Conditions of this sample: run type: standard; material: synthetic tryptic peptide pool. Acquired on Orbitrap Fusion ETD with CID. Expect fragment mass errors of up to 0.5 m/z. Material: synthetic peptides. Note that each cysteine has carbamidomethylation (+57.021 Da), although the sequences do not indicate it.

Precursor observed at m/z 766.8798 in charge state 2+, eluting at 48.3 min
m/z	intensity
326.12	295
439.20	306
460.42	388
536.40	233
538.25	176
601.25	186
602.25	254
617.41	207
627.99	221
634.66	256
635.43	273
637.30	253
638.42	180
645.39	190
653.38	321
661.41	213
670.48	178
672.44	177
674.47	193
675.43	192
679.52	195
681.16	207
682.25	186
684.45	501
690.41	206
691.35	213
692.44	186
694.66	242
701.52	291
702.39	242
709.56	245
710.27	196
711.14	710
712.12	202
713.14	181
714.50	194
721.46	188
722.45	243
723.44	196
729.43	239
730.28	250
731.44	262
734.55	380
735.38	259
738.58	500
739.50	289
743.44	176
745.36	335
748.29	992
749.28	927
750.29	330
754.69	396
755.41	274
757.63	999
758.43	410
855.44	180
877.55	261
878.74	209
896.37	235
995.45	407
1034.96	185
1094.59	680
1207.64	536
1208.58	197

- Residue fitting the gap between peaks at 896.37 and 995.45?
  With a residue mass of 99.07, valine (V) matches the gap of 99.08.

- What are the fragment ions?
  757.63 -> p-H2O++; 1094.59 -> y9; 1207.64 -> b11; 684.45 -> b12++ or y12-H2O++; 995.45 -> b9; 439.20 -> y3 or b4; 326.12 -> y2; 637.30 -> y5; 896.37 -> b8; 1208.58 -> b11 M+1; 538.25 -> y4

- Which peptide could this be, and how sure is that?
  FAYGRSDVVVLCF
Assignment confidence: 99%

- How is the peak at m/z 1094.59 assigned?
  m/z 1094.59 is due to y9, that is, the last 9 residues (RSDVVVLCF), charge 1+.

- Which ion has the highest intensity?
  The signal at m/z 757.63 is annotated p-H2O++: the whole peptide after loss of water.

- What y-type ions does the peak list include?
  y2, y4, y5 and y9.

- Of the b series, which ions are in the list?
  b8, b9 and b11.